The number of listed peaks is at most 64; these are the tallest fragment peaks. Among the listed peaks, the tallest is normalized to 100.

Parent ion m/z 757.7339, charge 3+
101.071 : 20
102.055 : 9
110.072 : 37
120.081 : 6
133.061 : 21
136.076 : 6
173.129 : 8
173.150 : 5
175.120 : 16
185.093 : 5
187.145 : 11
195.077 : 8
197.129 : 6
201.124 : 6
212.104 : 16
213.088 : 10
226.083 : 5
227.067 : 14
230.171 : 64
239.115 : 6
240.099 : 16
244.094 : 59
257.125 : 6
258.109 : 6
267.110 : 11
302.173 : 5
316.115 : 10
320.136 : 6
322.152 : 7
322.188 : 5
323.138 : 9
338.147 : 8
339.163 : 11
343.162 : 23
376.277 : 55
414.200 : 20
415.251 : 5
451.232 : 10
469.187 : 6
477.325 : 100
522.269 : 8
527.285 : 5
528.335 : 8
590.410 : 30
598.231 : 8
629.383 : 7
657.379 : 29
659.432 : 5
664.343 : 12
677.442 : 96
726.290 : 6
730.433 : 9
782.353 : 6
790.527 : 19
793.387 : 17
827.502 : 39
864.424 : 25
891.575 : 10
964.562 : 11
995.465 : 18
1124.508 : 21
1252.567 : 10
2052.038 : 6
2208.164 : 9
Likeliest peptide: DQVAIHEAMEQQTISITK[TMT6plex]
Match probability: 0.99
Molecular formula: C94[13C]4H164N25[15N]O33S
Precursor error: +0.9 ppm
Share of listed intensity explained: 72%
Cleavages seen: 16 of 17
From protein: DNA replication licensing factor MCM6 (MCM6, Q14566)
Position in protein: 469-486
Peaks accounted for: 477.33 y2+; 677.44 y4+; 230.17 whole tag; 244.09 b2+; 376.28 y1+; 110.07 Imm-H; 590.41 y3+; 864.42 b8+; 343.16 b3+; 1124.51 b10+; 101.07 Imm-Q; 414.20 b4+; 790.53 y5+; 995.47 b9+; 793.39 b7+; 240.10 internal EQ-H2O; 227.07 b2-NH3+; 664.34 b6+; 267.11 internal HE; 1252.57 b11+; 891.58 y6+; 451.23 internal AIHE; 102.06 Imm-E; 173.13 internal IS-CO; 338.15 internal HEA; 258.11 internal EQ; 257.13 internal QQ; 201.12 internal IS; 469.19 internal HEAM; 320.14 internal HEA-H2O; 239.12 internal HE-CO; 302.17 internal TIS; 322.19 internal AIH; 527.29 b5+; 659.43 y4-H2O+; 226.08 b2-H2O+

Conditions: The sample analysed here came from Homo sapiens. Conditions of this sample: strain: iPSC line with NKX2-1 GFP and SFTPC tdTomato reporters; material: iPSC-derived alveolar epithelial type 2 cells; genotype: doxycycline-inducible KRAS G12D in AAVS1; extract: whole proteome; tmt mix: doxycycline vs vehicle. Digestion was done with trypsin. Run on Q Exactive HF-X. Multiply charged fragments may be listed at their singly charged m/z, since the data were charge-deconvoluted.